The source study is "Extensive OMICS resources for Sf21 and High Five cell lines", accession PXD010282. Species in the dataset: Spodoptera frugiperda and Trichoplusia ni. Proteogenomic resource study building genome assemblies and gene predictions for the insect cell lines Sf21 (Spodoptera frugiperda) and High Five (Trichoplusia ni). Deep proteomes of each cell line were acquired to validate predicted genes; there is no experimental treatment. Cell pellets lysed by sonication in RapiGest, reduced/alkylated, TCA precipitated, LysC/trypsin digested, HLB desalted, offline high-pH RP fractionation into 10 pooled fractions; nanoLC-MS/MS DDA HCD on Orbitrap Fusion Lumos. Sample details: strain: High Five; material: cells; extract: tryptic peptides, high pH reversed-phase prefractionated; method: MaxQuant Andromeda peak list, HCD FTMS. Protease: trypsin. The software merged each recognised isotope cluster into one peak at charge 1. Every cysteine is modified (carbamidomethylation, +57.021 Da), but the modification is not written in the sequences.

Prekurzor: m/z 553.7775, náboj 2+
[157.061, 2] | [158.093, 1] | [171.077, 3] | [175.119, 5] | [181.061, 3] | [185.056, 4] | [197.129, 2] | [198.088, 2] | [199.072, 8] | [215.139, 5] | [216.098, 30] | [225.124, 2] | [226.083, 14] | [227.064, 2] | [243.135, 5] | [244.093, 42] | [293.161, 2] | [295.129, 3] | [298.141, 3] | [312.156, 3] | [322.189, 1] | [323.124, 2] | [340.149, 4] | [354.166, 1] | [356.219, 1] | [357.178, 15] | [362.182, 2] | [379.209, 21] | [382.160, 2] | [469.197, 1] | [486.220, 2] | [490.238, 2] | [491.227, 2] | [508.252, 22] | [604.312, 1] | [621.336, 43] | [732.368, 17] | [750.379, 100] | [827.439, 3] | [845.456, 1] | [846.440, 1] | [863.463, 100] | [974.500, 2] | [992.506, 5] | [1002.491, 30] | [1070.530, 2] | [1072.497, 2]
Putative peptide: NEIELEGFR, 99%
Mods: none
Chemical formula: C48H75N13O17
Mass error: +0.1 ppm
Explained intensity: 86%
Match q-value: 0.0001
Observed mass: 1105.540 Da
Ions assigned: y7 (863.463), y6 (750.379), y5 (621.336), b2 (244.093), a2 (216.098), y4 (508.252), y3 (379.209), y6-H2O (732.368), b3 (357.178), b2-H2O (226.083), internal EI (243.135), y1 (175.119), internal EI-CO (215.139), y8 (992.506), b3-NH3 (340.149), b4 (486.220), y8-H2O (974.500), internal EI-H2O (225.124), y3-NH3 (362.182), y4-H2O (490.238), b2-NH3 (227.064), y4-NH3 (491.227), y2 (322.189), y7-NH3 (846.440), b4-NH3 (469.197), y1-NH3 (158.093), y5-NH3 (604.312), y7-H2O (845.456), internal IEL (356.219)